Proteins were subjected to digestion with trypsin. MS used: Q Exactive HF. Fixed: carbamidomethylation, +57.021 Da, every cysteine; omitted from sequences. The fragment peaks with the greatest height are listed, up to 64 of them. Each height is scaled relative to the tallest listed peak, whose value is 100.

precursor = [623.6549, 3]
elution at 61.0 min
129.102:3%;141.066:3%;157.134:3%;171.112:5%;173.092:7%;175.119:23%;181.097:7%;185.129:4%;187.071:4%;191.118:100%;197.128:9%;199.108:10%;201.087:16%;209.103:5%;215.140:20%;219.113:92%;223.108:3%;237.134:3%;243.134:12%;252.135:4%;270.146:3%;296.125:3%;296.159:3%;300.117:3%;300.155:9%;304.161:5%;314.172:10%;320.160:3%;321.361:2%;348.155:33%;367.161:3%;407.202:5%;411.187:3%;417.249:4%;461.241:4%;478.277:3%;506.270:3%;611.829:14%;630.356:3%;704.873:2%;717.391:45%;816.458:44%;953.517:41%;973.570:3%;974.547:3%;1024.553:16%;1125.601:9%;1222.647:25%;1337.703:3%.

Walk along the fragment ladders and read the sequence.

For precursor m/z 623.6549 and charge 3+: neutral mass 1867.943 Da.

y series, read from the C-terminus, beginning at water plus a proton (19.018):
y1 175.119: +156.101 = R
y2 304.161: +129.042 = E
y3 417.249: +113.088 = L/I
y5 630.356: +213.107 = a gap, perhaps G + R, or N + V
y6 717.391: +87.035 = S
y7 816.458: +99.067 = V
y8 953.517: +137.059 = H
y9 1024.553: +71.036 = A
y10 1125.601: +101.048 = T
y11 1222.647: +97.046 = P
MH+ - last y ion: 646.30 = a gap, left open

Reading from the N-terminal end, the b series starts at a proton (1.007):
b2 219.113: +218.106 = a gap, perhaps A + F
b3 348.155: +129.042 = E
b4 461.241: +113.086 = L/I

Across the two ladders, b 461.241 to the complement of y 1222.647: 186.07 = a gap, perhaps W, or A + D, or E + G

Result: <gap 218.106>EL<gap 186.07>PTAHVS<gap 213.107>LER, incomplete where a mass is shown. L = Leu or Ile.

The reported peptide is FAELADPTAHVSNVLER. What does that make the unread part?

The gap of 218.106 is FA, calculated 218.106.
The gap of 186.07 is AD, calculated 186.064.
The gap of 213.107 is NV, calculated 213.111.
Whole peptide: calculated 1867.943 Da, measured 1867.943.

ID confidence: 0.99
Fragment assignments:
ion	m/z
internal LA-CO	157.13
internal PT-CO	171.11
internal TA	173.09
y1	175.12
internal PT-H2O	181.10
internal LA	185.13
internal AD	187.07
a2	191.12
internal PT	199.11
internal AE	201.09
internal AH	209.10
internal EL-CO	215.14
b2	219.11
internal HV	237.13
internal EL	243.13
internal PTA-H2O	252.14
internal PTA	270.15
internal AEL-H2O	296.16
internal LAD	300.16
y2	304.16
internal AEL	314.17
a3	320.16
b3	348.16
internal PTAH	407.20
y3	417.25
b4	461.24
internal PTAHV	506.27
y11^2	611.83
y5	630.36
y6	717.39
y7	816.46
y8	953.52
y9	1024.55
y10	1125.60
y11	1222.65